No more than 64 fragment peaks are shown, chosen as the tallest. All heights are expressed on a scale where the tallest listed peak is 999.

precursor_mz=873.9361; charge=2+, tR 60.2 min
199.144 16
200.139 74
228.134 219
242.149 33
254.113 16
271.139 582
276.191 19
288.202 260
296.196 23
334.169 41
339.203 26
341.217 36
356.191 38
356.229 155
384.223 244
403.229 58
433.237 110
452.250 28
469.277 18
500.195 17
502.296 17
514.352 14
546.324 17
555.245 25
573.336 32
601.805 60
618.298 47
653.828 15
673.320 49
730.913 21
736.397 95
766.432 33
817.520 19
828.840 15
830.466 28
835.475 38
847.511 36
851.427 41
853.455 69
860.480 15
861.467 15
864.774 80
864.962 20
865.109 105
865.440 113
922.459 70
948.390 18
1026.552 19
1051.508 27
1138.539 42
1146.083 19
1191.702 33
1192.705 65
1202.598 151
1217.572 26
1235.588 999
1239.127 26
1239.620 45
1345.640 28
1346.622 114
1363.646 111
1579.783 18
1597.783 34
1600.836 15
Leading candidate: [Carbamyl]-LNIQPSEADYAVDIR, probability 99%
Elemental formula: C75H119N21O27
Calculated monoisotopic mass: 1745.8584 Da
Backbone bonds with an ion: 12 of 14
Protein match: UDP-glucose:glycoprotein glucosyltransferase 1 (UGGT1, Q9NYU2)
Residues: 440-454
Neutral mass: 1745.858 Da
Order not shown by the fragments: L1-N2, I14-R15
Interpreted peaks: {"1235.588": "y11+", "271.139": "b2+", "288.202": "y2+", "384.223": "b3+", "228.134": "int NI", "356.229": "a3+", "1346.622": "y12-NH3+", "1363.646": "y12+", "736.397": "y6+", "200.139": "int NI-CO", "922.459": "y8+", "403.229": "y3+", "673.320": "y12-H2O++", "618.298": "y11++", "1138.539": "y10+", "851.427": "y7+", "356.191": "int NIQ", "242.149": "int IQ", "573.336": "y5+", "1345.640": "y12-H2O+", "1051.508": "y9+", "339.203": "int IQP", "1217.572": "y11-H2O+", "502.296": "y4+", "500.195": "int PSEAD", "254.113": "b2-NH3+"}

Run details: Material from Homo sapiens was analysed. Sample conditions: strain: BT-474; material: cultured breast cancer cells; extract: full proteome, hydrophilic strong anion exchange fractionation; fraction: 16. Peptides were generated by digestion with trypsin. MS2 fragmentation method: HCD.